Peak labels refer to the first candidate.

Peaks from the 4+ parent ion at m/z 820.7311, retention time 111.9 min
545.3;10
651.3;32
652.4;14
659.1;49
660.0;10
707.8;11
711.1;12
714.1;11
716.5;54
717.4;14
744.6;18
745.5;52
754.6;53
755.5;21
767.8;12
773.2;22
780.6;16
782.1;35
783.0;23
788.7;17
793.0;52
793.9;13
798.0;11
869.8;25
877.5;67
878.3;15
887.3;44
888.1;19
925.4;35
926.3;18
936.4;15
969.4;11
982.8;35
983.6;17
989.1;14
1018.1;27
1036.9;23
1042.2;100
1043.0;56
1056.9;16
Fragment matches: 545.3 is b3, 651.3 is y3, 652.4 is y3 isotope, 659.1 is b8++, 716.5 is b9++, 744.6 is b14+++, 754.6 is y9++, 773.2 is b10++, 869.8 is y17+++, 877.5 is b18+++, 887.3 is b12++, 925.4 is y12++, 936.4 is y6, 982.8 is y13++
What it could be:
1. [+229.1629]-SVEEGK[+229.1629]IDDILDK[+229.1629]TILGDFQK[+229.1629] (0.99)
Formula: C136[13C]16H251N29[15N]4O45
Mass error: +5.1 ppm
Explained intensity: 43%
From protein: Synapse-associated protein 1 (Syap1, Q9D5V6)
Position in protein: 100-120
Observed mass: 3278.895 Da

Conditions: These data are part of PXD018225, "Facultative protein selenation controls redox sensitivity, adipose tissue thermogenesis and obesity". The sample derives from Mus musculus. Protease used: trypsin. Run on LTQ Orbitrap Velos, fragmented with CID. Fragment m/z values are accurate only to about 0.5.